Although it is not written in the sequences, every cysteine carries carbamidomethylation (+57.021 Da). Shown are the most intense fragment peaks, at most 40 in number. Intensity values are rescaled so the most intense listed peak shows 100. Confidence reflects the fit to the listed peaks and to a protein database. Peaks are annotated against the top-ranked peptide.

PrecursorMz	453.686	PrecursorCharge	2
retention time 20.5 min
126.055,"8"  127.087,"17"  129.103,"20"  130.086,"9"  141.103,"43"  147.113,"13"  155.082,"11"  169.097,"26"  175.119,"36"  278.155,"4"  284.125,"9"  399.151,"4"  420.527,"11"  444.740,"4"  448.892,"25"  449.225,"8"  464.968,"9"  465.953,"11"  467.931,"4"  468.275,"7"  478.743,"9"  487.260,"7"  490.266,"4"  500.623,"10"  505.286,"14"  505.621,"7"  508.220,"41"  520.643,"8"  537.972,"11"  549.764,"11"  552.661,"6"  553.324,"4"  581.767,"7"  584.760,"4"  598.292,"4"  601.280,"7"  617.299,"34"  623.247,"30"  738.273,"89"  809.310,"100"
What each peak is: 175.119 [y1] | 508.220 [y4] | 623.247 [y5] | 738.273 [y6] | 809.310 [y7] | 169.097 [b2] | 284.125 [b3] | 399.151 [b4] | 141.103 [a2]
ID: PADDSMDR
Assignment confidence: 99%
Could also be: none found
Theoretical neutral mass: 905.3549 Da
Share of listed intensity explained: 55%
Bond coverage: 5 of 7
From protein: Hsp70-binding protein 1 (HSPBP1, Q9NZL4)
Location: 352-359
Neutral mass: 905.357 Da
Order not fixed by the main ion series: S5-D7

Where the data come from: Species of origin: Homo sapiens. Ion dissociation was performed by HCD.